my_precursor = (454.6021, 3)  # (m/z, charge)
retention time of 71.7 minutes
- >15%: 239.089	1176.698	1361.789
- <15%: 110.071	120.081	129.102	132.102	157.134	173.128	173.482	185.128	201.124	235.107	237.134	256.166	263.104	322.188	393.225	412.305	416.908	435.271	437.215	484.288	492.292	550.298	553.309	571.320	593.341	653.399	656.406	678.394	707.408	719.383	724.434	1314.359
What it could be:
1. RLVDSIKDFRL (high)
Modified residues: none
Chemical formula: C61H104N18O17
Cleavages seen: 6 of 10
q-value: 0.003
Protein match: Cytoplasmic dynein 2 heavy chain 1 (DYNC2H1, Q8NCM8)
Species: Homo sapiens
Neutral mass: 1360.784 Da
Assigned peaks: imm. F at 120.081, y1+ at 132.102, y3+ at 435.271, b4+ at 484.288, y4+ at 550.298, b5-H2O+ at 553.309, b5+ at 571.320, y5+ at 678.394, parent+ at 1361.789

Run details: Organism(s): Homo sapiens. Conditions of this sample: run type: fraction series; strain: SK-N-MC expressing HLA-A*02:01; material: cells; health: Ewing sarcoma; treatment: untreated; extract: HLA class I peptides (bb7.2 immunoprecipitation); fraction: 8. Digestion protocol: none (no protease). Analysis was carried out on Orbitrap Fusion.